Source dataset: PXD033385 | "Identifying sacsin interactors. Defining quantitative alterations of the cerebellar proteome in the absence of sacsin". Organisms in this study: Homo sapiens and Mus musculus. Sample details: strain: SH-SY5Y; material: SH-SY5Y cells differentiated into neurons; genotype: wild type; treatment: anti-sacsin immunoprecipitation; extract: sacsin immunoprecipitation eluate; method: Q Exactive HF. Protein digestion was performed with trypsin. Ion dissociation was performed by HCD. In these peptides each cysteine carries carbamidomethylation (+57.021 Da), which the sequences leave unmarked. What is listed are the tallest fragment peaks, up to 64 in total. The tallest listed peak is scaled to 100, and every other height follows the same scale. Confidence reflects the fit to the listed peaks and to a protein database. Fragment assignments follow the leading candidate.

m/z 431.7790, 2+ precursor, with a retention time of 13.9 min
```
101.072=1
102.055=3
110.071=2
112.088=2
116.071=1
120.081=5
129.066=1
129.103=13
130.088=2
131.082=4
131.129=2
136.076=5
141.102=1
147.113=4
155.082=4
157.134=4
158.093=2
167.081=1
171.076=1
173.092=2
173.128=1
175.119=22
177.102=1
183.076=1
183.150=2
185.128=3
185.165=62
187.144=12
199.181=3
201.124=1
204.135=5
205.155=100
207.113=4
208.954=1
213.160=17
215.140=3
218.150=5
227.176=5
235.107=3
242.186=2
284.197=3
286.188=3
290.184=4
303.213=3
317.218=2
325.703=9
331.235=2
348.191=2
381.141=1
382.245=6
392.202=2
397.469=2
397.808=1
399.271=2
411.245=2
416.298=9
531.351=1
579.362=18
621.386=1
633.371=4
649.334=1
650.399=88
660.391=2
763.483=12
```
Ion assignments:
- 112.088: imm(R-NH3)
- 136.076: imm(Y)
- 157.134: internal IA-CO
- 158.093: y1-NH3
- 175.119: y1
- 185.128: internal IA
- 185.165: a2
- 207.113: internal AY-CO
- 213.160: b2
- 235.107: internal AY
- 242.186: internal LK
- 284.197: b3
- 286.188: y2-NH3
- 290.184: y4++
- 303.213: y2
- 325.703: y5++
- 348.191: internal IAY
- 382.245: y6++
- 399.271: y3-NH3
- 416.298: y3
- 579.362: y4
- 633.371: y5-NH3
- 650.399: y5
- 763.483: y6
Top candidate: VIAYLKR
Est. probability: 0.99
Other candidates: nothing close
PTMs: none; Precursor mass error: -0.2 ppm; Matched intensity: 59%; Bond coverage: 6 of 6; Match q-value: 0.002; Protein match: Secretogranin-2 (SCG2, P13521); Residues: 310-316; Organism: Homo sapiens; Measured neutral mass: 861.543 Da; Stretches of unproven order: none